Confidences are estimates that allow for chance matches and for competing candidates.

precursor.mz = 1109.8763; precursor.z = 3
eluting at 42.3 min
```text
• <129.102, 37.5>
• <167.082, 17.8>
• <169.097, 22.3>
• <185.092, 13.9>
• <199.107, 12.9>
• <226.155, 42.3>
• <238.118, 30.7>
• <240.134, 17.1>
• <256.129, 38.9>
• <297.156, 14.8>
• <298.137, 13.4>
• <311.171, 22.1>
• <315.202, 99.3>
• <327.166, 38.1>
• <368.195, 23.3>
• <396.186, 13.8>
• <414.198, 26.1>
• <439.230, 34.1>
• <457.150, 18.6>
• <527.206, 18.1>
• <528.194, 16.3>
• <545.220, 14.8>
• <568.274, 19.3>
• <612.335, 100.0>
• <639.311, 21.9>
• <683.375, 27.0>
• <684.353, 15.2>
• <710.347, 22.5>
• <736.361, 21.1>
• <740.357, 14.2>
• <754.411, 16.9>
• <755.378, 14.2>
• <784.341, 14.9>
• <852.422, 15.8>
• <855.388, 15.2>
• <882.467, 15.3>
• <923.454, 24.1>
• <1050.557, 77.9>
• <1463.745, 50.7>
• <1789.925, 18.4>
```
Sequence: QTEDAPAAAGAEAANVAPSAAPTSQPAGAAAPAEPKA (0.90)
Elemental formula: C140H223N41O53
Theoretical neutral mass: 3326.6015 Da
Explained intensity: 80%
Cleavages seen: 11 of 36
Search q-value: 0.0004
Protein match: Actin cytoskeleton protein (VIP1), putative (NFIA_085450, A1DGT4)
Location: 229-265
Residues the ladder does not order: Q1-A5, P6-A8, G10-A17, P18-A21, P22-Q25, P26-A27, G28-A29, P32-E34, P35-A37
Peak assignments: 612.34 (y6) | 315.20 (y3) | 1050.56 (y12) | 1463.75 (y16) | 226.16 (internal PK) | 256.13 (internal APS) | 327.17 (internal APSA) | 439.23 (internal PAAAGA) | 238.12 (internal APS-H2O) | 683.38 (y7) | 414.20 (internal PTSQ) | 368.20 (internal PAAAG) | 169.10 (internal AP) | 311.17 (internal APAA) | 457.15 (b4-NH3) | 1789.93 (y20) | 527.21 (b5-H2O) | 167.08 (internal PS-H2O) | 240.13 (internal APA) | 754.41 (y8) | 528.19 (b5-NH3) | 882.47 (y10) | 855.39 (b9) | 784.34 (b8) | 297.16 (internal QPA) | 545.22 (b5) | 185.09 (internal PS) | 298.14 (internal PAE) | 199.11 (internal PT)

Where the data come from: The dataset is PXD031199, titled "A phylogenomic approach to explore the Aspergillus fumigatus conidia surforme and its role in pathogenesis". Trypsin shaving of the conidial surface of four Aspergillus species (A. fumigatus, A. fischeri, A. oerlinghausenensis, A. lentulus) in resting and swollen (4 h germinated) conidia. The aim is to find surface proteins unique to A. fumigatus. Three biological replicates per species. Recorded for this sample: material: conidial surface peptides (trypsin shaving); medium: potato dextrose agar. Enzyme: trypsin. Instrument | Q Exactive HF.